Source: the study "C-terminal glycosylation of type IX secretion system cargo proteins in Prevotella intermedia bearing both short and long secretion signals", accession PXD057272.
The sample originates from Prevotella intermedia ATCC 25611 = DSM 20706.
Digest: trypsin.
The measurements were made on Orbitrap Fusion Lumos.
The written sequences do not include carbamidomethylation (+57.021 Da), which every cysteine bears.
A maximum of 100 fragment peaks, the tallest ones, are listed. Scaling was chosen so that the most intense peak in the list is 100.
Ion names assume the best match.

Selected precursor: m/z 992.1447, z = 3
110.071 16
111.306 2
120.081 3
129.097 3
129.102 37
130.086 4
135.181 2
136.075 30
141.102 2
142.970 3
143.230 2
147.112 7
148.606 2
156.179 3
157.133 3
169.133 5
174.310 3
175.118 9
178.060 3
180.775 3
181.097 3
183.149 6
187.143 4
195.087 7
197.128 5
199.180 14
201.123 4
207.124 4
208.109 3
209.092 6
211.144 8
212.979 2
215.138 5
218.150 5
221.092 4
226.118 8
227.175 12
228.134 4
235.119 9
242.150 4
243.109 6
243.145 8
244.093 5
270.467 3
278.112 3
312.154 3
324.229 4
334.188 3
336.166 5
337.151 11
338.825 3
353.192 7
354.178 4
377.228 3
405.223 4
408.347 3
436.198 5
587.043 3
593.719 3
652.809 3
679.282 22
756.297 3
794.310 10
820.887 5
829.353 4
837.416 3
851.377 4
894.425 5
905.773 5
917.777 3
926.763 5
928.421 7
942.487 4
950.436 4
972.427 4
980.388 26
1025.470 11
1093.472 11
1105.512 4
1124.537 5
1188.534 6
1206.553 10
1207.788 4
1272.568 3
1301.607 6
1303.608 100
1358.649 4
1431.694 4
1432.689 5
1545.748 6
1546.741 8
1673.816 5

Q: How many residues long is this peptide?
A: The peptide is 25 residues long.

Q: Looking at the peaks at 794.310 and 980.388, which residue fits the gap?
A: It works out to 186.078, which fits tryptophan (W) (residue mass 186.079).

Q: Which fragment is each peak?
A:
110.07  Imm-H
136.08  Imm-Y
169.13  a2+
175.12  y1+
183.15  internal PL-CO
197.13  b2+
199.18  internal LI-CO
201.12  internal SI
207.12  internal PH-CO
211.14  internal PL
221.09  internal GY
227.18  internal LI
235.12  internal PH
242.15  internal IQ
243.11  internal QN
243.15  internal NK
244.09  internal NE
324.23  internal PLI
334.19  b3+
436.20  y3+
679.28  y5+
794.31  y6+
950.44  b9-H2O+
980.39  y7+
1025.47  b10+
1093.47  y8+
1124.54  b11-CH4SO+
1188.53  b11+
1206.55  y9+
1301.61  b12+
1303.61  y10+
1431.69  y11+
1432.69  y11+ iso1
1545.75  y12+
1546.74  y12+ iso1
1673.82  y13+

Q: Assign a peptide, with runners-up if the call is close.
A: VPHM(ox)DATSIGYIQNKPLIWDNECTR
Certainty: very high, 99%

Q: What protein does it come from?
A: UDP-3-O-acyl-N-acetylglucosamine deacetylase (lpxC, A0A2A6EID3), residues 236 to 260; number of other genes with the same peptide: 1.

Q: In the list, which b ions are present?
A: b2, b3, b10, b11 and b12.

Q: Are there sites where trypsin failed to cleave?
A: Count: 0.